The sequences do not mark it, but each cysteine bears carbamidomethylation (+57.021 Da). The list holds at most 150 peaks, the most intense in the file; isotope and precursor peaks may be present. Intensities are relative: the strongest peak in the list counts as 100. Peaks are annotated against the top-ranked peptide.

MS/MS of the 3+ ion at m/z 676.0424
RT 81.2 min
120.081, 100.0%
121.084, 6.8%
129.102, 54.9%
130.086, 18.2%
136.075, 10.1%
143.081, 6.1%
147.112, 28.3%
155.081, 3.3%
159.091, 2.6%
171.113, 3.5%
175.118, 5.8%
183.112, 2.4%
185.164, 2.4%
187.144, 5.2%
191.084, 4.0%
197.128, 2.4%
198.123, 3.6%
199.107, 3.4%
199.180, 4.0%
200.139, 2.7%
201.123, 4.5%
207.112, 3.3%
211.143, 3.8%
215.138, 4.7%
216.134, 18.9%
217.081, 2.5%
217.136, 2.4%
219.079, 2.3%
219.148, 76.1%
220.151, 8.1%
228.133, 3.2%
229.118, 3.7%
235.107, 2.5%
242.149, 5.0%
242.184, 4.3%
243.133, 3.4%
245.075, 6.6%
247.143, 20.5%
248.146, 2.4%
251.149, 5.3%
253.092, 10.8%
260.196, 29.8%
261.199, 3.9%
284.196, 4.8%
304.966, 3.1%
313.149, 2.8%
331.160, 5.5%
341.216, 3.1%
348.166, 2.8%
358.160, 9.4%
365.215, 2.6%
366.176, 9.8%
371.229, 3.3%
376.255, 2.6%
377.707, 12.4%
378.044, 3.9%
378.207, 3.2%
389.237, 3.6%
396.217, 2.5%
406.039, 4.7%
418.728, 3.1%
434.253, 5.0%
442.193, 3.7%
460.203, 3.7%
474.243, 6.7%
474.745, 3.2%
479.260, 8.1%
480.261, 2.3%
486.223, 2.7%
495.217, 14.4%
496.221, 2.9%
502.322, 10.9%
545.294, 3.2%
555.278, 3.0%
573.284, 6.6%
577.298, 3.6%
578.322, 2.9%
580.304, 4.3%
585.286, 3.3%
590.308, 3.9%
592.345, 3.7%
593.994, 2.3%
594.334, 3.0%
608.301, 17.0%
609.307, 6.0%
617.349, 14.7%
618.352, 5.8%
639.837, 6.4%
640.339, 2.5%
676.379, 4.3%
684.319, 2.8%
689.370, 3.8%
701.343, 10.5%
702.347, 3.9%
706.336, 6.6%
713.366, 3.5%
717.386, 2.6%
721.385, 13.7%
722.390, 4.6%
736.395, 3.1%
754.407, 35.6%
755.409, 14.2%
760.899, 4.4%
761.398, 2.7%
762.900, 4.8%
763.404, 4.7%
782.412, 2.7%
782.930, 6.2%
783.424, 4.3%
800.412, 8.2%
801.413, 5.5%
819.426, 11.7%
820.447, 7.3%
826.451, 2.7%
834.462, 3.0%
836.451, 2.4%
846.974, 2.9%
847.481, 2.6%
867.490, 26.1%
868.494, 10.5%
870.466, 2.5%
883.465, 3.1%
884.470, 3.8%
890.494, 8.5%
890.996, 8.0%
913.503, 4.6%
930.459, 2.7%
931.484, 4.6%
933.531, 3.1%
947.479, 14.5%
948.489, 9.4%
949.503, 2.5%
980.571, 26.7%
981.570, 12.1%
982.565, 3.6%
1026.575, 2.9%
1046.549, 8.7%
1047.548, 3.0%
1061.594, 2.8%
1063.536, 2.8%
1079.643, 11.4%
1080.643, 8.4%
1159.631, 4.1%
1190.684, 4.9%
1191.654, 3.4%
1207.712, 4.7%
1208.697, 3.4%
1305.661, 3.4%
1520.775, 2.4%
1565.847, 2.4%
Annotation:
- 120.081: imm F
- 121.084: imm F+i
- 129.102: y1-18
- 130.086: y1-17
- 147.112: y1
- 198.123: internal SK-18
- 200.139: internal QV-28
- 201.123: internal DL-28
- 215.138: internal EL-28
- 216.134: internal SK
- 217.081: internal DE-28
- 217.136: internal SK+i
- 219.148: a2
- 220.151: a2+i
- 228.133: internal QV
- 229.118: internal DL
- 242.149: internal LQ
- 242.184: y2-18
- 243.133: internal EL
- 245.075: internal DE
- 247.143: b2
- 248.146: b2+i
- 251.149: internal LH
- 253.092: internal HD
- 260.196: y2
- 261.199: y2+i
- 313.149: internal SKD-18
- 331.160: internal SKD
- 341.216: internal LQV
- 358.160: internal DEL
- 366.176: internal LHD
- 371.229: y3-18
- 377.707: y6^2
- 378.207: y6^2+i
- 389.237: y3
- 434.253: y7^2
- 460.203: internal SKDE
- 474.243: b8^2
- 474.745: b8^2+i
- 479.260: internal LLHD
- 480.261: internal LLHD+i
- 495.217: internal HDLE
- 496.221: internal HDLE+i
- 502.322: y4
- 577.298: b5
- 593.994: y15^3
- 617.349: y5
- 618.352: y5+i
- 706.336: b6
- 736.395: y6-18
- 754.407: y6
- 755.409: y6+i
- 762.900: b13^2
- 763.404: b13^2+i
- 782.930: y13^2
- 783.424: y13^2+i
- 819.426: b7
- 846.974: y14^2
- 847.481: y14^2+i
- 867.490: y7
- 868.494: y7+i
- 890.494: y15^2
- 890.996: y15^2+i
- 930.459: b8-17
- 947.479: b8
- 948.489: b8+i
- 980.571: y8
- 981.570: y8+i
- 982.565: y8+2i
- 1046.549: b9
- 1047.548: b9+i
- 1079.643: y9
- 1080.643: y9+i
- 1159.631: b10
- 1190.684: y10-17
Best hit: FVSKDELQVLLHDLELK (99%)
Monoisotopic mass: 2025.1146 Da | Precursor error: -4.6 ppm | Bond coverage: 15 of 16 | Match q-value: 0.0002 | Measured neutral mass: 2025.105 Da | Order not fixed by the main ion series: F1-V2

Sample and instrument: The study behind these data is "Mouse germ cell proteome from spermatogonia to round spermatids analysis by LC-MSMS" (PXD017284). The sample is from Mus musculus. The sample: material: male germ cells; fraction: fraction 4. Protease: trypsin. Mass spectrometer Q Exactive HF, fragmentation HCD.